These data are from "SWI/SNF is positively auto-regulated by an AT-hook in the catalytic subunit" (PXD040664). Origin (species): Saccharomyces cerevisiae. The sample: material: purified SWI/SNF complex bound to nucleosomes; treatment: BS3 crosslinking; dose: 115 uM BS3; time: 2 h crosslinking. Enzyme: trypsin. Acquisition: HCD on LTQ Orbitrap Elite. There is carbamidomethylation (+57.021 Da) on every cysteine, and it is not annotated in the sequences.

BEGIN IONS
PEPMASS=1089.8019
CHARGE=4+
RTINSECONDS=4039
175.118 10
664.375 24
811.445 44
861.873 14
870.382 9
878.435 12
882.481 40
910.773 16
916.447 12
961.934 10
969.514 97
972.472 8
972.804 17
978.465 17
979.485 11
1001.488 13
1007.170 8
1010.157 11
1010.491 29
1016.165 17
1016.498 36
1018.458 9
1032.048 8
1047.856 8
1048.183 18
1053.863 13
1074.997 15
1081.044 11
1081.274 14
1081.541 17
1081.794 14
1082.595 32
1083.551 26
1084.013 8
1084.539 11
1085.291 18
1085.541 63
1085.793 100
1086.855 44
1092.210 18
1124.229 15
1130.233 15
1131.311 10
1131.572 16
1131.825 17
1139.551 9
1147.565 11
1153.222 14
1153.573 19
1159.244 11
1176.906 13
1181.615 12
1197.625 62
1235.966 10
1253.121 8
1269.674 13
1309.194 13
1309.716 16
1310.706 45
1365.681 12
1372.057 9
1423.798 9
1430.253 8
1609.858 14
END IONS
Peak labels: precursor-NH3⁴⁺ iso1 1085.793 | y8 969.514 | precursor-NH3⁴⁺ 1085.541 | y10 1197.625 | y11 1310.706 | y6 811.445 | y7 882.481 | b27³⁺ iso1 1016.498 | y9 1082.595 | y5 664.375 | b29³⁺ 1092.210 | precursor-H2O⁴⁺ 1085.291 | b26³⁺ 978.465 | b27³⁺ 1016.165 | b19-NH3²⁺ 1074.997 | b15-NH3²⁺ 861.873 | y14 1609.858 | b28³⁺ 1053.863 | y23²⁺ 1309.194 | b24³⁺ 916.447 | b20²⁺ 1147.565 | y1 175.118 | y12 1423.798 | b15²⁺ 870.382 | b18-NH3²⁺ 1018.458 | y18²⁺ 1032.048
Call: QDGSYTYHSTNKDNKAELIKPIQN(deam)GEIIDISAFTQFLR
ID confidence: medium